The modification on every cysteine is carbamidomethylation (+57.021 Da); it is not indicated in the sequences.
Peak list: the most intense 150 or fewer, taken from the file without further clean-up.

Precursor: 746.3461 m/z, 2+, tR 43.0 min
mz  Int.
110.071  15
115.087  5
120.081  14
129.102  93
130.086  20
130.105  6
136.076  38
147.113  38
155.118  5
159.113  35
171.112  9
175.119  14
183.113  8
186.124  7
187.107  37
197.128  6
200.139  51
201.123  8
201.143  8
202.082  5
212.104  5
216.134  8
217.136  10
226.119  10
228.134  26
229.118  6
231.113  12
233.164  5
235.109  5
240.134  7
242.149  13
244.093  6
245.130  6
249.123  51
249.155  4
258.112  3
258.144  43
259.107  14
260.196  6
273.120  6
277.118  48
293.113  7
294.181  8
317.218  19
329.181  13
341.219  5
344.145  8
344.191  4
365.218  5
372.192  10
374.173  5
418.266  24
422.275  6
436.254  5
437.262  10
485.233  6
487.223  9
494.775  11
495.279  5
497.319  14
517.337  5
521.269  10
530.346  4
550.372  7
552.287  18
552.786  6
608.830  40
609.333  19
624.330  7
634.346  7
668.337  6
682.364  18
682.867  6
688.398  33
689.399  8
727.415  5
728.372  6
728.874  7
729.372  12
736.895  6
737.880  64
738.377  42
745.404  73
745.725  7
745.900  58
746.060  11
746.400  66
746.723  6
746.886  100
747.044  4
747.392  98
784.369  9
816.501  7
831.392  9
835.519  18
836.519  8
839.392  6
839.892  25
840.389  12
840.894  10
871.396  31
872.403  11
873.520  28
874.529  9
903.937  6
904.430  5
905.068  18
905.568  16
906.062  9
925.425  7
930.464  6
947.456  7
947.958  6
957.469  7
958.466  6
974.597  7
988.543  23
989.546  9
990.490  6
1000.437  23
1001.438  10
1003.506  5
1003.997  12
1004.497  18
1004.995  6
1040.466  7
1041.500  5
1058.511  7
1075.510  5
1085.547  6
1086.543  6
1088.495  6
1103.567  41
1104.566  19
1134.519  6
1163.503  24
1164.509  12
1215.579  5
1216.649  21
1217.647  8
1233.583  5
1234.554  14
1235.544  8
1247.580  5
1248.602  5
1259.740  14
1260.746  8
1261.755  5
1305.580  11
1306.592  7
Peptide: SVAAYESCSTAAFK
How sure: 99%
Mods: only the fixed ones; Molecular formula: C64H98N16O23S; Precursor error: +4.4 ppm; Intensity explained: 23%; Bonds covered: 11 of 13; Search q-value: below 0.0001; Measured neutral mass: 1490.678 Da; Order not shown by the fragments: S1-V2, S9-T10
Peak annotations:
* 147.113 = y1
* 294.181 = y2
* 365.218 = y3
* 436.254 = y4
* 624.330 = y6
* 784.369 = y7
* 871.396 = y8
* 1000.437 = y9
* 1163.503 = y10
* 1305.580 = y12
* 187.107 = b2
* 258.144 = b3
* 329.181 = b4
* 129.102 = y1-H2O
* 130.086 = y1-NH3
* 240.134 = b3-H2O
* 159.113 = a2
* 242.149 = internal-VAA
* 120.081 = F immonium
* 136.076 = Y immonium
* 130.105 = y1-H2O iso1
* 872.403 = y8 iso1
* 1001.438 = y9 iso1
* 1164.509 = y10 iso1
* 1306.592 = y12 iso1
Probable co-eluting peptide: EFLDDGKGNVTGIK (2+, m/z 746.89): y2 260.196, b2 277.118, y3 317.218, y4 418.266, y5 517.337, y7 688.398, y9 873.520, y10 988.543, b10 1075.510, y11 1103.567, y12 1216.649

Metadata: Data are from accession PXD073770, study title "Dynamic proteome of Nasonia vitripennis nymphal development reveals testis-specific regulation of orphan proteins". Taxonomy: Nasonia vitripennis. Proteins were subjected to digestion with trypsin. The data come from Q Exactive HF.